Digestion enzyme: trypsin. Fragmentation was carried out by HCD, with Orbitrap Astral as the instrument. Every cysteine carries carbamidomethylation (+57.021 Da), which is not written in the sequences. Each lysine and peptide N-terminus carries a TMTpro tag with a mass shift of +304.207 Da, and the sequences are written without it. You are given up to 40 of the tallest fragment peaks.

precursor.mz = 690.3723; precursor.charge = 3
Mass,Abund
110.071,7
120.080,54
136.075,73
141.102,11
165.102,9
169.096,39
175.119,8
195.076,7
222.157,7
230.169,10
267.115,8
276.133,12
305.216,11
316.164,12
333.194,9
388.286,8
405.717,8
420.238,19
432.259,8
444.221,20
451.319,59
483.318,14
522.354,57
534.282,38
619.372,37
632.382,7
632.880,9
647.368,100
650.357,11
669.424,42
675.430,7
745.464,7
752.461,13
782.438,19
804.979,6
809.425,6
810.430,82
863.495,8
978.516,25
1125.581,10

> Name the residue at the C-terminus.
K, lysine.

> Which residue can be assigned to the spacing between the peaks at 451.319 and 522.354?
Gap 71.035: alanine (A), residue mass 71.037.

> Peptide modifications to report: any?
Yes (oxidation on M9).

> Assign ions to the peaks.
y1+ +K = 451.32, y2+ +A = 522.35, y3+ +F = 669.42, b1+ +D = 420.24, b2+ +N = 534.28, b3+ +I = 647.37, b4+ +Y = 810.43, b6+ +PA = 978.52, b7+ +F = 1125.58, y4-CH4SO+ = 752.46, a3+ = 619.37, a4+ = 782.44, int PA-CO = 141.10, int PA = 169.10, int FQ = 276.13, int PAF = 316.16, int PAFQ = 444.22, imm. F = 120.08, imm. Y = 136.08, tag ion = 305.22

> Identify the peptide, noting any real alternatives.
* DNIYPAFQM[Oxidation]FAK 0.99

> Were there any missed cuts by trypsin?
There are none.

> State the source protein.
Solute carrier family 12 member 2 (SLC12A2, P55011), residues 632 to 643.

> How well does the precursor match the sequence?
Calculation gives m/z 690.3722, hence an error of +0.1 ppm.